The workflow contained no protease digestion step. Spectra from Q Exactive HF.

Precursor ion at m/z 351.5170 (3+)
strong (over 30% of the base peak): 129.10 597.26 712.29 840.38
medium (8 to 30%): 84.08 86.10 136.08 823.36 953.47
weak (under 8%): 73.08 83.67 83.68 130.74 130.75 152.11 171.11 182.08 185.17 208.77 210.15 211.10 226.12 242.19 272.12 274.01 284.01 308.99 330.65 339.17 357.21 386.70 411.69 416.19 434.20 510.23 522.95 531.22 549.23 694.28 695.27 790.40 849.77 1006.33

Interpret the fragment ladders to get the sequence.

At charge 3+, a precursor m/z of 351.5170 gives a neutral mass of 1051.529 Da.

y series, C-terminal end first, starting from the mass of water plus a proton (19.018):
y1 182.08: +163.06 = Y
y? 510.23: +328.15 = a stretch of undetermined residues
y? 597.26: +87.03 = S
y? 712.29: +115.03 = D
y? 840.38: +128.09 = K
y? 953.47: +113.09 = L/I
Whole peptide (MH+) minus the last y ion: 99.07 = V

Putting the steps together: VLKDS[gap 328.15]Y. This is not a full sequence. L stands for leucine or isoleucine, which have the same mass.

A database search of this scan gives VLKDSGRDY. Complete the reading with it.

328.15: GRD, 328.150 by calculation
The whole peptide comes to 1051.530 Da, against 1051.529 measured.

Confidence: 99%
Peak labels: imm. K-NH3 84.08, imm. L/I 86.10, imm. Y 136.08, y1 182.08, a2 185.17, internal LK 242.19, internal LKD 357.21, y7-H2O++ 411.69, internal DSGR 416.19, y4 510.23, y5 597.26, y6-H2O 694.28, y6-NH3 695.27, y6 712.29, y7-NH3 823.36, y7 840.38, y8 953.47